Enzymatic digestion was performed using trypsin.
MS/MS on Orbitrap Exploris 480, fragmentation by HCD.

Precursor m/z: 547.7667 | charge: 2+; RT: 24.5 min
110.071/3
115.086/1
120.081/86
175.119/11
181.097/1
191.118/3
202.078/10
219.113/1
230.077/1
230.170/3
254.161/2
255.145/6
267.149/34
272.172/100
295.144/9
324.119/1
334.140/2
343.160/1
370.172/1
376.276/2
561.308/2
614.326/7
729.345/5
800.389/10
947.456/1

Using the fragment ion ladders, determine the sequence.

Converting the precursor at m/z 547.7667 (2+) to neutral mass gives 1093.519 Da.

Starting from water plus a proton (19.018), the y series reads from the C-terminus:
y1 175.119: +156.101 = R
y2 272.172: +97.053 = P
y 614.326: +342.154 = an unresolved gap
y 729.345: +115.019 = D
y 800.389: +71.044 = A
y 947.456: +147.067 = F
Delta mass, final y ion to intact peptide (MH+): 147.07 = F

Putting the steps together: FFAD<gap 342.154>PR. This is not a full sequence.

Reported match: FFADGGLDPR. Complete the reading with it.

GGLD weighs 342.154, for the gap of 342.154.
Calculated mass 1093.519 Da; observed 1093.519 Da.

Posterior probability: 0.99
Peak annotations:
Imm-F	120.08
y1	175.12
internal-FA-CO	191.12
internal-FA	219.11
internal-DGG	230.08
y2-H2O	254.16
y2-NH3	255.15
a2	267.15
y2	272.17
b2	295.14
internal-FAD	334.14
internal-DGGL	343.16
y3-NH3	370.17
y6	614.33
y7	729.35
y8	800.39
y9	947.46